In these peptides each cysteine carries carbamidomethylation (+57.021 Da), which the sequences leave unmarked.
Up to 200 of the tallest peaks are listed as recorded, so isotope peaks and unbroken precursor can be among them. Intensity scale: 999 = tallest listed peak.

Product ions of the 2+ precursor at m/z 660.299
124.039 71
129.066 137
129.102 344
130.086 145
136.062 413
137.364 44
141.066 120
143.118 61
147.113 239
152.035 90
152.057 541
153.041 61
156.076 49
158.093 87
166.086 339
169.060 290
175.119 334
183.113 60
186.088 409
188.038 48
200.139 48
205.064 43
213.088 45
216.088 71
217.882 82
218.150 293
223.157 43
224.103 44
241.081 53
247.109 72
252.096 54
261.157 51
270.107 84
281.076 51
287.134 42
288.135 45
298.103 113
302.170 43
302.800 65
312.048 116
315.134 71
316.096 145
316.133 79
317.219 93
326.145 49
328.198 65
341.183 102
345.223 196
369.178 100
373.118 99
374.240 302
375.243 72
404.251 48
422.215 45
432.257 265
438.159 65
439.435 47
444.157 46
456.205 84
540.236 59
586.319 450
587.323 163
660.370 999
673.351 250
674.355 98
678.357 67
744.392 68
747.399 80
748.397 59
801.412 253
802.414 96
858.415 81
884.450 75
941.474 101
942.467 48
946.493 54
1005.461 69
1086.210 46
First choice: GQEGM[+15.9949]GASPDGVAK
Posterior probability: 0.99
Modifications: oxidation on M5
Chemical formula: C52H86N16O22S
Theoretical neutral mass: 1318.5823 Da
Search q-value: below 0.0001
Observed mass: 1318.583 Da
Order not fixed by the main ion series: G1-Q2, G4-M5, P9-D10
Identified fragments: 129.102 [y1-18]; 130.086 [y1-17]; 147.113 [y1]; 158.093 [a2]; 169.060 [b2-17]; 186.088 [b2]; 200.139 [y2-18]; 218.150 [y2]; 270.107 [int. PDG]; 287.134 [a3]; 298.103 [b3-17]; 315.134 [b3]; 317.219 [y3]; 369.178 [int. PDGV]; 374.240 [y4]; 375.243 [y4+i]; 586.319 [y6]; 587.323 [y6+i]; 673.351 [y7]; 674.355 [y7+i]; 744.392 [y8]; 801.412 [y9]; 802.414 [y9+i]; 884.450 [y10-64]; 941.474 [y11-64]; 1005.461 [y11]

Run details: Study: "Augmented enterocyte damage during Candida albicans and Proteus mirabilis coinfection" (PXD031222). Organisms in this study: Candida albicans and Proteus mirabilis HI4320. Digest: trypsin. Spectrometer: Q Exactive HF.